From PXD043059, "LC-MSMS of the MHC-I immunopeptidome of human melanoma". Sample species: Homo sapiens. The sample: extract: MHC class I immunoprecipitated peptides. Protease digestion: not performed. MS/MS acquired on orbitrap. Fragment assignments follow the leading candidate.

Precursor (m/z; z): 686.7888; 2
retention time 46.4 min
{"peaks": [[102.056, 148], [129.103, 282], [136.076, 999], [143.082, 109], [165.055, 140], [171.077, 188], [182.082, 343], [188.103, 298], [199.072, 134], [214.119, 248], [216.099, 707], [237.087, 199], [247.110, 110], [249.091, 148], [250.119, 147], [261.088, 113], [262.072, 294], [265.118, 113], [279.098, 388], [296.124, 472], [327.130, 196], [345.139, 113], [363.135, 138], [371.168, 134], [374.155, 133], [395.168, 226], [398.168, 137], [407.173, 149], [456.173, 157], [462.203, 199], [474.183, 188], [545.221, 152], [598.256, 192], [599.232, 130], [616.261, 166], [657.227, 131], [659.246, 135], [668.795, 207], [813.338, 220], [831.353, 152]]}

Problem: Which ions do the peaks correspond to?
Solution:
ion	m/z
y1	182.082
y2	296.124
b2	216.099
b3	345.139
b4	474.183
b5	545.221
b6	616.261
b8	831.353
y2-NH3	279.098
b2-NH3	199.072
b3-H2O	327.130
b4-H2O	456.173
b6-H2O	598.256
b6-NH3	599.232
b8-H2O	813.338
a2	188.103
internal AA	143.082
internal VN	214.119
internal M(ox)V	247.110
internal TM(ox)	249.091
internal NTM(ox)	363.135
internal NTM(ox)V	462.203
imm E	102.056
imm Y	136.076

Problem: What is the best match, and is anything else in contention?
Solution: NTEEAANTM(ox)VNY
Reliability: 99%